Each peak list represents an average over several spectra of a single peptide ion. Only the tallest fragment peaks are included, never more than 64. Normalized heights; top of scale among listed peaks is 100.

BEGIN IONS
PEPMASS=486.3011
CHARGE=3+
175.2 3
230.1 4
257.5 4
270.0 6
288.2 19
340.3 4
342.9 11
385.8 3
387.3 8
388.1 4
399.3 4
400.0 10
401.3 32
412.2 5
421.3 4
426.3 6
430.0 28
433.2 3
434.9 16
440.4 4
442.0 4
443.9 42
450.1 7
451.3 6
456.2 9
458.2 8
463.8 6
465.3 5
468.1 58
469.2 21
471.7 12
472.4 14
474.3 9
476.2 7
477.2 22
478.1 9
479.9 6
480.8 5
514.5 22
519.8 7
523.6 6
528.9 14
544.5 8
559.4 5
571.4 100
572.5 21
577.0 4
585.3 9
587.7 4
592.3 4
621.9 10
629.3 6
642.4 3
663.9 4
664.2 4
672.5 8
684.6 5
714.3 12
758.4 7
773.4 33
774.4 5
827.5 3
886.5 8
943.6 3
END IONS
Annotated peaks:
175.2,y1 +R
288.2,y2 +I
401.3,y3 +L
514.5,y4 +I
571.4,y5 +G
684.6,y6 +I
621.9,y11^2+
672.5,y12^2+ +T
440.4,b4
773.4,b7 +FDA
387.3,b7^2+
886.5,b8 +I
443.9,b8^2+
943.6,b9 +G
472.4,b9^2+
528.9,b10^2+ +I
585.3,b11^2+ +L
434.9,b8-H2O^2+
559.4,a5
342.9,y6^2+ or b6-H2O^2+
572.5,y5 M+1
774.4,b7 M+1
Peptide call: ITKPFDAIGILIR
Conf.: high, 99%
Mods: none
Elemental formula: C69H117N17O17
Intensity explained: 53%
Protein: Serine/threonine-protein kinase cek1 (cek1, P38938)
Residues: 132-144
Taxon: Schizosaccharomyces pombe

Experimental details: The sample material stems from Schizosaccharomyces pombe. Fragmentation by CID. Fragment m/z values are accurate only to about 0.5.